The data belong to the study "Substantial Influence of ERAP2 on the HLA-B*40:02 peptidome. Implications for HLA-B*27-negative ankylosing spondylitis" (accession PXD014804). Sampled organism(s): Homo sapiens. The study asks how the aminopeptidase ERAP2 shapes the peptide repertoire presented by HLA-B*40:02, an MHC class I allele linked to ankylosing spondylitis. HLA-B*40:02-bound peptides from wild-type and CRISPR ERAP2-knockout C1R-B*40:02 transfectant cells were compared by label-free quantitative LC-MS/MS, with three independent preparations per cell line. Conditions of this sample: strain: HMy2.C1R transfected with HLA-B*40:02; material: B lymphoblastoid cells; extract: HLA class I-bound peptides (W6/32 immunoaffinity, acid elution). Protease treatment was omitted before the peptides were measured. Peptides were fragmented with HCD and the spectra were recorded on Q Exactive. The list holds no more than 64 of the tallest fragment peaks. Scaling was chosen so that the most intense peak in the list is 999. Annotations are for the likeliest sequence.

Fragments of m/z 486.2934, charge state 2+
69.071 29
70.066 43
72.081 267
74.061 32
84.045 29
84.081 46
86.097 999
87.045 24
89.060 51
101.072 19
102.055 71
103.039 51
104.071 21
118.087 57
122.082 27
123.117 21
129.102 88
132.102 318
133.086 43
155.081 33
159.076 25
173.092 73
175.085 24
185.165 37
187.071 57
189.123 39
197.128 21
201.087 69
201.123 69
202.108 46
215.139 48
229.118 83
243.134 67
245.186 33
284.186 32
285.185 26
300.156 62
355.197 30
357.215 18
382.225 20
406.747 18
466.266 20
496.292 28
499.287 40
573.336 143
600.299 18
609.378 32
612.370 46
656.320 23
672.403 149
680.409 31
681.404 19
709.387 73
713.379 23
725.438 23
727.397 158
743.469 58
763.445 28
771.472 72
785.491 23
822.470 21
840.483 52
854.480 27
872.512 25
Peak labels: y1 +L (132.102), y2 +I (245.186), y7 (743.469), y8 +E (872.512), b2 +VE (229.118), b3 +K (357.215), b7 (727.397), b8 +I (840.483), b7-H2O (709.387), b7-H2O++ (355.197), b8-H2O (822.470), a2 (201.123), int. PV (197.128), P immonium (70.066), V immonium (72.081), E-H2O immonium (84.045), K-NH3 immonium (84.081), L/I immonium (86.097), E immonium (102.055)
Leading candidate: VEKPVSSIL, confident, 99%
Mods: none
Calculated mass: 970.5699 Da
Error: +2.4 ppm
Bond coverage: 5 of 8
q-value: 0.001
Organism: Homo sapiens
Observed mass: 970.572 Da
Stretches of unproven order: P4-S7